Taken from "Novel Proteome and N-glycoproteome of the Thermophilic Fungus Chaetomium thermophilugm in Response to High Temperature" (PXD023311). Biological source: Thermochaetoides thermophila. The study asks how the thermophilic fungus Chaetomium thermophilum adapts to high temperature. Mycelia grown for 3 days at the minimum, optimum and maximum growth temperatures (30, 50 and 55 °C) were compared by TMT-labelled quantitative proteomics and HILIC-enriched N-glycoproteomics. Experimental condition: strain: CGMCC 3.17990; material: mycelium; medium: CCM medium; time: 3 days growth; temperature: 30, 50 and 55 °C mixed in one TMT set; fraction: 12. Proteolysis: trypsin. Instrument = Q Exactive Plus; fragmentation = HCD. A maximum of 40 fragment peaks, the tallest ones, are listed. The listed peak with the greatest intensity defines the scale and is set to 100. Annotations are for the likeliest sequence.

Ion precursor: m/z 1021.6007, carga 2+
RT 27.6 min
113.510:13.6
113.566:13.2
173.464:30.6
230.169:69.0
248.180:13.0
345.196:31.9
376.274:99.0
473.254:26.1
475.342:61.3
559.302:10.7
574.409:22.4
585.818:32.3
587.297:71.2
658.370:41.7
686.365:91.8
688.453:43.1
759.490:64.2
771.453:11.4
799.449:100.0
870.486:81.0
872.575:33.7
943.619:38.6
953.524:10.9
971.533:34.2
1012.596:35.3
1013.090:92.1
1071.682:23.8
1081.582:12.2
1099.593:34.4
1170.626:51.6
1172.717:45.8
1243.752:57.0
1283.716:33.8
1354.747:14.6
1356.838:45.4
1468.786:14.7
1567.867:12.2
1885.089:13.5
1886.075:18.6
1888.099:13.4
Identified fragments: {"y1": 376.274, "y2": 475.342, "y3": 574.409, "y4": 688.453, "y5": 759.490, "y6": 872.575, "y7": 943.619, "y9": 1172.717, "y10": 1243.752, "y11": 1356.838, "b1": 345.196, "b2": 473.254, "b3": 587.297, "b4": 686.365, "b5": 799.449, "b6": 870.486, "b7": 971.533, "b8": 1099.593, "b9": 1170.626, "b10": 1283.716, "b11": 1354.747, "b12": 1468.786, "b13": 1567.867, "b7-H2O": 953.524, "b8-H2O": 1081.582, "a3": 559.302, "a4": 658.370, "a5": 771.453, "parent-H2O++": 1012.596, "parent-NH3++": 1013.090, "whole tag": 230.169}
Sequence: [TMT6plex]-DQNVLATQAIANVVK[TMT6plex]
Certainty: 0.99
Could also be: none
Mods: a TMT 6/10/11-plex tag on the N-terminus and a TMT 6/10/11-plex tag on K15
Molecular formula: C84[13C]8H158N22[15N]2O27
Calculated mass: 2041.1937 Da
Mass error: -3.4 ppm
Matched intensity: 89%
Bonds covered: 14 of 14
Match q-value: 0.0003
Protein: T-complex protein 1 subunit alpha (CTHT_0036130, G0S7A2)
Location: 27-41
Precursor neutral mass: 2041.187 Da
Order not fixed by the main ion series: none